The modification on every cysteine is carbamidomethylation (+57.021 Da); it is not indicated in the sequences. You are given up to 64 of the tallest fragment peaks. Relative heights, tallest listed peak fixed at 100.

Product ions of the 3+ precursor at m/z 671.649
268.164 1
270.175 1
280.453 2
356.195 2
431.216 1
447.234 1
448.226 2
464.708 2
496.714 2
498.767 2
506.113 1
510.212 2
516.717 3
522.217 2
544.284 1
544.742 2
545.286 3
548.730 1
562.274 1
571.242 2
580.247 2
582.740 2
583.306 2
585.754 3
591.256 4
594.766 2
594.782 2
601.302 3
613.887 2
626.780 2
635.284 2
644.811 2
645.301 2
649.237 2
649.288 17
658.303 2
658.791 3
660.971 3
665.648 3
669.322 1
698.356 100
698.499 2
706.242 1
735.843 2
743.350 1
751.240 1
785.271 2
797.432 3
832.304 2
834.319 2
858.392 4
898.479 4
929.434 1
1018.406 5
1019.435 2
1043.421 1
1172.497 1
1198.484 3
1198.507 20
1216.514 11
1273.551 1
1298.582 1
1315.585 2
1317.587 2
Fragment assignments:
y4	447.23
y5 +P	544.28
y6 +G	601.30
y7 +P	698.36
y8 +V	797.43
y9 +T	898.48
b7	743.35
b8 +D	858.39
b9 +C	1018.41
b11 +PT	1216.51
b12 +V	1315.59
b12^2+	658.30
y6-H2O	583.31
y12-H2O^2+	626.78
b11-H2O	1198.51
b12-NH3	1298.58
b12-H2O^2+	649.29
prec-H2O^3+	665.65
Ranked matches:
- GVLDKDDDCPTVPGPASNR: 0.99
Calculated monoisotopic mass: 2011.9269 Da
Matched intensity: 67%
Backbone bonds with an ion: 9 of 18
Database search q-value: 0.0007
Protein's organism: Flavobacterium johnsoniae
Peptide ends: one end was not made by the enzyme
Order taken from the database: G1-D7, A16-R19

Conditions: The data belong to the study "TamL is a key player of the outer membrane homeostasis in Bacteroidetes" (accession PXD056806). Material from Flavobacterium johnsoniae was analysed. Outer membrane or OMV proteins digested by FASP with trypsin; nanoLC (C18 Aurora 25 cm, 60 min gradient) on timsTOF Pro with DDA-PASEF. Conditions of this sample: medium: CYE medium. For digestion, trypsin was used. Instrument used: timsTOF Pro.